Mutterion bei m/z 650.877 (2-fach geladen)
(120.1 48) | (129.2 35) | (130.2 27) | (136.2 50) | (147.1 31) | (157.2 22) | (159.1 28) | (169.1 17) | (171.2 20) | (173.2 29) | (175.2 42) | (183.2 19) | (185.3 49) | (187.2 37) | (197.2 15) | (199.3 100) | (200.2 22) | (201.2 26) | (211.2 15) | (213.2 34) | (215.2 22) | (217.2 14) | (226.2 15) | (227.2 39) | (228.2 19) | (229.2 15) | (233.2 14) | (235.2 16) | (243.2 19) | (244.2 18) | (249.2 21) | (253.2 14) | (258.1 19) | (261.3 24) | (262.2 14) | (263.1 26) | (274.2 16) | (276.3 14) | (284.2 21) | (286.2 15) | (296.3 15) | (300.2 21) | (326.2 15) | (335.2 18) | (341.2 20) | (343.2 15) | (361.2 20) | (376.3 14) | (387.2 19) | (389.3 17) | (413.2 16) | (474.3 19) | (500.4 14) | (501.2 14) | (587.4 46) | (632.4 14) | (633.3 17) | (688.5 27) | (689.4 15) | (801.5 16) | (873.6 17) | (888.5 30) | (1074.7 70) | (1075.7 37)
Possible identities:
1. LLGESLTIIGER: 99%
Explained intensity: 36% | Bonds covered: 9 of 11 | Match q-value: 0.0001 | Source protein: HMG box-containing protein 4 isoform X1 (409240, A0A7M7R719) | Residues: 374-385 | Taxon: Apis mellifera | Neutral mass: 1299.739 Da
Peak assignments: 175.2 (y1); 361.2 (y3); 474.3 (y4); 587.4 (y5); 688.5 (y6); 801.5 (y7); 888.5 (y8); 1074.7 (y10); 227.2 (b2); 284.2 (b3); 413.2 (b4); 500.4 (b5); 157.2 (y1-H2O); 286.2 (y2-H2O); 343.2 (y3-H2O); 199.3 (a2); 689.4 (y6 iso1); 1075.7 (y10 iso1)

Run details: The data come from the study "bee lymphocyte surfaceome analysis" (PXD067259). Sample origin: Apis mellifera. The sample: material: hemocytes; extract: cell-surface tryptic shaving peptides. The digestion used trypsin. The mass spectrometer used was Orbitrap Exploris 240, with HCD as the fragmentation method. Fragment m/z values are accurate only to about 0.5.